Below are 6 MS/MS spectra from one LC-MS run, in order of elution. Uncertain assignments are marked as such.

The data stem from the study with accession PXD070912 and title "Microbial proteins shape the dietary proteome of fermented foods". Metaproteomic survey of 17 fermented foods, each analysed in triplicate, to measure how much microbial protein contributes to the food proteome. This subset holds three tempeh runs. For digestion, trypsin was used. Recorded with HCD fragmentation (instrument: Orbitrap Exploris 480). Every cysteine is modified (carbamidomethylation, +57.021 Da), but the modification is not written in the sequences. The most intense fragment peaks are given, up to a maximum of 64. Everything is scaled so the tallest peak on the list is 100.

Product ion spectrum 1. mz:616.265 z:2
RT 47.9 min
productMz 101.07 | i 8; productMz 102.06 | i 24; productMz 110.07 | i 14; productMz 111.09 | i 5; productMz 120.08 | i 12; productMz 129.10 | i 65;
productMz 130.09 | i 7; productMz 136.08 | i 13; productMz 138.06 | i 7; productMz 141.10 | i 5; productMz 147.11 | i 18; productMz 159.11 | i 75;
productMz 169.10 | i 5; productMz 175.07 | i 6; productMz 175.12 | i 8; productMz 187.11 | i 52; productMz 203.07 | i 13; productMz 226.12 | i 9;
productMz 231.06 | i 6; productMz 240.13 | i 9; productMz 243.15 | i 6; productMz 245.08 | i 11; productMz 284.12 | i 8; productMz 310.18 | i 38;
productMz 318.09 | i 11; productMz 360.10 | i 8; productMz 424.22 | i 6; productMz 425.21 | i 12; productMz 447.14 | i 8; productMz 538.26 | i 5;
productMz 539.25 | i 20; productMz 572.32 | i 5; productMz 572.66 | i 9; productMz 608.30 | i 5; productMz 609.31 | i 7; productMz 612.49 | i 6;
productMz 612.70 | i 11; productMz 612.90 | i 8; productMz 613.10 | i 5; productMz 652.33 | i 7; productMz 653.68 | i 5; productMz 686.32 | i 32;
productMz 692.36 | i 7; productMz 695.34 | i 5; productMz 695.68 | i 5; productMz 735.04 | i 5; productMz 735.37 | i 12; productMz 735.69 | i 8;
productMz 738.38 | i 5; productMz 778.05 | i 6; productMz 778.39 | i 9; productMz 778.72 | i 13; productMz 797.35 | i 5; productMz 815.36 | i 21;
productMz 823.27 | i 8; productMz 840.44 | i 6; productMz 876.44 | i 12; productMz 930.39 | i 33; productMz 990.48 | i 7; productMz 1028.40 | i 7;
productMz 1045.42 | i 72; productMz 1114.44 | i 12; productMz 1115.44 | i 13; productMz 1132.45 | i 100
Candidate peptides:
1. VSDDEFNN(deam)YK [0.95]
Modified residues: deamidation on N8 | Matched intensity: 73% | Residues the ladder does not order: none
Peak assignments:
- 1132.45: y9
- 159.11: a2
- 1045.42: y8
- 129.10: y1-H2O
- 187.11: b2
- 310.18: y2
- 930.39: y7
- 686.32: y5
- 102.06: imm E
- 815.36: y6
- 539.25: y4
- 147.11: y1
- 136.08: imm Y
- 203.07: internal SD
- 1115.44: y9-NH3
- 1114.44: y9-H2O
- 425.21: y3
- 120.08: imm F
- 318.09: internal SDD
- 245.08: internal DE
- 447.14: internal SDDE
- 284.12: b3-H2O
- 360.10: internal DDE
- 130.09: y1-NH3
- 1028.40: y8-NH3
- 175.07: internal SD-CO
- 231.06: internal DD
- 797.35: y6-H2O
- 169.10: b2-H2O

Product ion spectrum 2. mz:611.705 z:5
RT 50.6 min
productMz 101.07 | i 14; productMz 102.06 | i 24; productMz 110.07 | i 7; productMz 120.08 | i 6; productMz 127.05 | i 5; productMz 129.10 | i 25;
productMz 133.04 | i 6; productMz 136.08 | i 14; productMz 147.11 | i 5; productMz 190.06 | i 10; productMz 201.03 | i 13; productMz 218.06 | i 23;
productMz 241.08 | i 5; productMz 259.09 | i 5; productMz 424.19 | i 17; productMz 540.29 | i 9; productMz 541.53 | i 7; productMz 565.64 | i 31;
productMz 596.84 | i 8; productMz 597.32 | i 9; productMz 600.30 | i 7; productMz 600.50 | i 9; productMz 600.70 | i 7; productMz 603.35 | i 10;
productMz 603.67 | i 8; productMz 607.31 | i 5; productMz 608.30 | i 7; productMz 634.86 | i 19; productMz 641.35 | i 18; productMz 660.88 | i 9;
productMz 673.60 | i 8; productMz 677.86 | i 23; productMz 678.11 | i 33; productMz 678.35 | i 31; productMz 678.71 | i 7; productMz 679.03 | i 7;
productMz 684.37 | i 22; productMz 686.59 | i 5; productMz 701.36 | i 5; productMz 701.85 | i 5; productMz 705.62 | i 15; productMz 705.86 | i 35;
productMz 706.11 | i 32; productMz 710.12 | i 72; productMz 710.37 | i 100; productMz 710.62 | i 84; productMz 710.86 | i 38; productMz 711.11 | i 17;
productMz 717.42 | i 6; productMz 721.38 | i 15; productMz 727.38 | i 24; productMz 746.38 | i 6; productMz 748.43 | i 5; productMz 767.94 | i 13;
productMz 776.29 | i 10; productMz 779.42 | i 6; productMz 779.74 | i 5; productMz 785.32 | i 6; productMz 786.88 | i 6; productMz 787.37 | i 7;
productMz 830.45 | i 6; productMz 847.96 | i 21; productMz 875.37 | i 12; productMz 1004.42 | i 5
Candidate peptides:
1. GCETRN(deam)GVEENICTLKLHENIARPSR [0.85]
Modified residues: deamidation on N6 | Matched intensity: 28% | Residues the ladder does not order: E3-N6, N11-I12, H18-R26
Peak assignments:
- 565.64: y14^3
- 727.38: y18^3
- 102.06: imm E
- 218.06: b2
- 684.37: y17^3
- 847.96: y14^2
- 641.35: y16^3
- 767.94: y13^2
- 875.37: b8
- 190.06: a2
- 776.29: b7
- 660.88: y11^2
- 540.29: y9^2
- 600.50: y25^5 M+1
- 596.84: y10^2
- 600.70: y25^5 M+2
- 608.30: precursor-NH3^5
- 110.07: imm H
- 600.30: y25^5
- 779.42: y20^3
- 133.04: imm C(cam)
- 717.42: y12^2
- 1004.42: b9

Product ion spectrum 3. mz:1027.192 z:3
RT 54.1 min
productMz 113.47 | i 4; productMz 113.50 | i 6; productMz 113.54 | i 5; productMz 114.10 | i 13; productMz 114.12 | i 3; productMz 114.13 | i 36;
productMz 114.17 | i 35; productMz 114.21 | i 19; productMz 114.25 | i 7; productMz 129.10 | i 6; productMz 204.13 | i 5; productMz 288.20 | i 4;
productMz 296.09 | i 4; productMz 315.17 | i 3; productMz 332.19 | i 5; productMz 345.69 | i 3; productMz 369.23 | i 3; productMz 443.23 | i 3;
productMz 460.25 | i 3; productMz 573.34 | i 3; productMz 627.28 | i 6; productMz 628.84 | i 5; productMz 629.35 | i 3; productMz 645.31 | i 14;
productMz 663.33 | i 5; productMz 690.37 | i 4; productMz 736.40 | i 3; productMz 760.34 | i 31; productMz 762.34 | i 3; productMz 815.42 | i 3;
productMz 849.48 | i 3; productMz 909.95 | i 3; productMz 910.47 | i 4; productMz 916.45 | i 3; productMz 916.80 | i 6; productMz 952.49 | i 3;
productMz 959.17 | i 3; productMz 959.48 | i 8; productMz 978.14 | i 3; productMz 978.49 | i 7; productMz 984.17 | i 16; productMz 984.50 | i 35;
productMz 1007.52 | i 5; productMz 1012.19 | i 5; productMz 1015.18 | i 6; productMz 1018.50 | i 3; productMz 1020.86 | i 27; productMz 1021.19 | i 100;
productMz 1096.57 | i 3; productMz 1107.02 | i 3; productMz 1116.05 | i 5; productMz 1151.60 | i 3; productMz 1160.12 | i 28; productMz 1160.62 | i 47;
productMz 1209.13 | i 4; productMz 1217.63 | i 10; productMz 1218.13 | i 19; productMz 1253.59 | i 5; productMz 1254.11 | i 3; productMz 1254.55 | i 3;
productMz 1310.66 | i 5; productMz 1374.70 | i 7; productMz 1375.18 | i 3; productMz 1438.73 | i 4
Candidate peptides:
1. CTLNRN(deam)ALRRPSYTN(deam)GPQEIYIQQGK [0.35]
2. CTLNRN(deam)ALRRPSYTNGPQEIYIQQGK as its M+1 isotope [0.35]
3. CTLNRN(deam)ALRRPSYTNGPQ(deam)EIYIQQGK [0.15]
Peak assignments for the first candidate:
- 1021.19: precursor-H2O^3
- 1160.62: y20^2
- 760.34: b6
- 1218.13: y21^2
- 645.31: b5
- 978.49: b17-H2O^2
- 1374.70: b23^2
- 129.10: y1-H2O
- 204.13: y2
- 1310.66: b22^2
- 332.19: y3
- 628.84: b10^2
- 1116.05: b19^2
- 1209.13: y21-H2O^2
- 1438.73: b24^2
- 849.48: y7
- 1254.11: b21^2
- 460.25: y4
- 736.40: y6
- 1107.02: b19-H2O^2
- 573.34: y5
- 443.23: y4-NH3
- 1151.60: y20-H2O^2
- 315.17: y3-NH3

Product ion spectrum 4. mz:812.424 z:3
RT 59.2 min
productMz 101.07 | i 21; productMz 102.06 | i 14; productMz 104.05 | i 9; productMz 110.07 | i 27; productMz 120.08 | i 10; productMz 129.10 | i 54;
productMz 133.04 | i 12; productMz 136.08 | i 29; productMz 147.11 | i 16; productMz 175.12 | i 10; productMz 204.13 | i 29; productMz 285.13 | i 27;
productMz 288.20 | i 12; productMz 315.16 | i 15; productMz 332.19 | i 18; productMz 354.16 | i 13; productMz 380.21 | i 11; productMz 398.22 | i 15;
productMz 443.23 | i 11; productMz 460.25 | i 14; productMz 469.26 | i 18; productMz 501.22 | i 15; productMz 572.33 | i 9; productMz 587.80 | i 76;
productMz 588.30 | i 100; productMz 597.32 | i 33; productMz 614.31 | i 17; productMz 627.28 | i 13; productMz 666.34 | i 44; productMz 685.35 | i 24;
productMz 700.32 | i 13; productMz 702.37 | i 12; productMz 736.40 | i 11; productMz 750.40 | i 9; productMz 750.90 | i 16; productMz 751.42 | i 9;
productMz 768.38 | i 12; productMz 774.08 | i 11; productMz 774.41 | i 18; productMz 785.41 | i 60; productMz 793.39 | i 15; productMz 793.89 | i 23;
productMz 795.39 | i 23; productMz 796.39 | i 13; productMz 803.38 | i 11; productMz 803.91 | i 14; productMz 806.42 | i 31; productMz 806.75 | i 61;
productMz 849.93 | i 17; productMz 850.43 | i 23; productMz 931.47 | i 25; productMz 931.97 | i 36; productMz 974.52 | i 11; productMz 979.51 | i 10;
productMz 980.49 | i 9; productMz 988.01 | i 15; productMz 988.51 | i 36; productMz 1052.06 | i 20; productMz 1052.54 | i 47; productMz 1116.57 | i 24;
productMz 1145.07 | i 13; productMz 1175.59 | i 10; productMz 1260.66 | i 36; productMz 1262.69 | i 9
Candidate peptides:
1. N(deam)ALRRPSYTN(deam)GPQEIYIQQGK [0.45]
2. NALRRPSYTN(deam)GPQEIYIQQGK as its M+1 isotope [0.30]
3. NALRRPSYTN(deam)GPQ(deam)EIYIQQGK [0.10]
Peak assignments for the first candidate:
- 588.30: b10^2
- 806.75: precursor-NH3^3
- 129.10: y1-H2O
- 1052.54: b18^2
- 1260.66: y11
- 931.97: b16^2
- 988.51: b17^2
- 806.42: precursor-H2O^3
- 204.13: y2
- 136.08: imm Y
- 1116.57: b19^2
- 850.43: b15^2
- 793.89: b14^2
- 101.07: imm Q
- 774.41: y20^3 M+1
- 332.19: y3
- 147.11: y1
- 315.16: y3-NH3
- 460.25: y4
- 102.06: imm E
- 1145.07: b20^2
- 443.23: y4-NH3
- 774.08: y20^3
- 736.40: y6
- 979.51: b17-H2O^2
- 1175.59: b10
- 750.40: y19^3

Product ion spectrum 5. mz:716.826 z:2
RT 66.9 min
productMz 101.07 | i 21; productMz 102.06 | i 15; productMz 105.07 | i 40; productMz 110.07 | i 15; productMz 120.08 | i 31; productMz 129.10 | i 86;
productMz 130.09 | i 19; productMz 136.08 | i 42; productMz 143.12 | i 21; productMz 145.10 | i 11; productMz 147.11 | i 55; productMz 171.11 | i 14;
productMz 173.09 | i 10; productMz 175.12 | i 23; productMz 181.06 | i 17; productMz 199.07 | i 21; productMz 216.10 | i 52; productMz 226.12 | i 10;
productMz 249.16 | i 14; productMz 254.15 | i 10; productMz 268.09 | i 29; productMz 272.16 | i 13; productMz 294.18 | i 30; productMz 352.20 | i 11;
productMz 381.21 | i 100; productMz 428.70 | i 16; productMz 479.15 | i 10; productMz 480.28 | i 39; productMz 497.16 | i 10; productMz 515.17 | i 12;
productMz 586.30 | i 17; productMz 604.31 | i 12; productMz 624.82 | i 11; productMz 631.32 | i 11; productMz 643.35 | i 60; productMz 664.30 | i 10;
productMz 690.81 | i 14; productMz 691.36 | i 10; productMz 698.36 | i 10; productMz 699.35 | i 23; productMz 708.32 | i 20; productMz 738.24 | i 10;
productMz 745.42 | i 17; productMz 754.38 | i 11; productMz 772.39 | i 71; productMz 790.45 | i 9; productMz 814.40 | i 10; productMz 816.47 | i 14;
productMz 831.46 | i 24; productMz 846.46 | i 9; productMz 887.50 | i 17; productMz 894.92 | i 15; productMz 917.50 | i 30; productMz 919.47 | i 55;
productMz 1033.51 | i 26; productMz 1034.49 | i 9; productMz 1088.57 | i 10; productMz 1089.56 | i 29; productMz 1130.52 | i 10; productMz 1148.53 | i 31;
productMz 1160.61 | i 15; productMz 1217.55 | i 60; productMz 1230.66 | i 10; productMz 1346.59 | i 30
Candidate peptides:
1. SQS(-h2o)DNFEYVSFK [0.85]
2. SQSD(-h2o)NFEYVSFK [0.05]
Modified residues: dehydration on S3 | Matched intensity: 60% | Residues the ladder does not order: S1-Q2
Peak assignments for the first candidate:
- 381.21: y3
- 129.10: y1-H2O
- 772.39: y6
- 643.35: y5
- 1217.55: y10
- 919.47: y7
- 147.11: y1
- 216.10: b2
- 136.08: imm Y
- 480.28: y4
- 120.08: imm F
- 1148.53: y9
- 294.18: y2
- 268.09: b3-NH3
- 1033.51: y8
- 199.07: b2-NH3
- 101.07: imm Q
- 708.32: precursor-NH3^2
- 130.09: y1-NH3
- 102.06: imm E
- 754.38: y6-H2O
- 1130.52: y9-H2O
- 497.16: b5-NH3
- 664.30: y11-H2O^2

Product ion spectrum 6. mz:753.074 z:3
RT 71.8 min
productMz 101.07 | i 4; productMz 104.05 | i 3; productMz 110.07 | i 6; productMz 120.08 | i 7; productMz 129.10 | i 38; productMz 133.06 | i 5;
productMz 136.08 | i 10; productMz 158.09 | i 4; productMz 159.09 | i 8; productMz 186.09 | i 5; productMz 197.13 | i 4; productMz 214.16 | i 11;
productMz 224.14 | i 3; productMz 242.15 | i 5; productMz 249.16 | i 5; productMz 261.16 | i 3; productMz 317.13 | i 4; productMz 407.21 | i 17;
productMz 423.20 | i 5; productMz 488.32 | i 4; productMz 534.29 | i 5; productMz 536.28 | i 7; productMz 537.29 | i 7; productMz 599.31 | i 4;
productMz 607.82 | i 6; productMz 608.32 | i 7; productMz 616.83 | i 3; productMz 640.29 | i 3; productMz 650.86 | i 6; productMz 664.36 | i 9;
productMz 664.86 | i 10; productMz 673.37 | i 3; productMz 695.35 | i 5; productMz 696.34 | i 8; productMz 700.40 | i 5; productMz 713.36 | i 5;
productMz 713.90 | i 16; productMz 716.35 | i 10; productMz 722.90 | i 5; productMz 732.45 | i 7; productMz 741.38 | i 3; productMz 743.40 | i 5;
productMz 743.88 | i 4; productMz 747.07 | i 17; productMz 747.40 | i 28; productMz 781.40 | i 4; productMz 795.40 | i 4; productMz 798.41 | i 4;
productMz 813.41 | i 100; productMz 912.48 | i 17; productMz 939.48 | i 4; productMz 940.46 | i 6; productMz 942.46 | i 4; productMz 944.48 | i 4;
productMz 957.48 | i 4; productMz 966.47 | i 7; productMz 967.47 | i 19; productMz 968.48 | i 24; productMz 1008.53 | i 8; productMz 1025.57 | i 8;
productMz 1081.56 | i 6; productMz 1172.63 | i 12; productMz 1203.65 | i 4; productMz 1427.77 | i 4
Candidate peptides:
1. QIKNN(deam)NPFKFLVPPQESQK [0.45]
2. QIKN(deam)NNPFKFLVPPQESQK [0.45]
3. QIKNNN(deam)PFKFLVPPQESQK [0.05]
Peak assignments for the first candidate:
- 813.41: y7
- 129.10: y1-H2O
- 747.40: precursor-NH3^3
- 912.48: y8
- 407.21: y7^2
- 747.07: precursor-H2O^3
- 713.90: b12-H2O^2
- 1172.63: y10
- 214.16: a2
- 716.35: y6
- 664.86: b11-NH3^2
- 664.36: b11-H2O^2
- 1008.53: y17^2
- 1025.57: y9
- 696.34: b6-NH3
- 732.45: internal PFKFLV
- 120.08: imm F
- 608.32: b10-NH3^2
- 650.86: y11^2
- 940.46: b8-NH3
- 607.82: b10-H2O^2
- 722.90: b12^2
- 695.35: b6-H2O
- 242.15: b2
- 713.36: b6
- 534.29: b9-H2O^2
- 944.48: y16^2
- 957.48: b8
- 795.40: y7-H2O
- 197.13: internal VP
- 101.07: a1
- 939.48: b8-H2O
- 488.32: internal KFLV
- 1427.77: b12-NH3
- 599.31: b5
- 261.16: internal FL
- 224.14: b2-H2O
- 616.83: b10^2
- 673.37: b11^2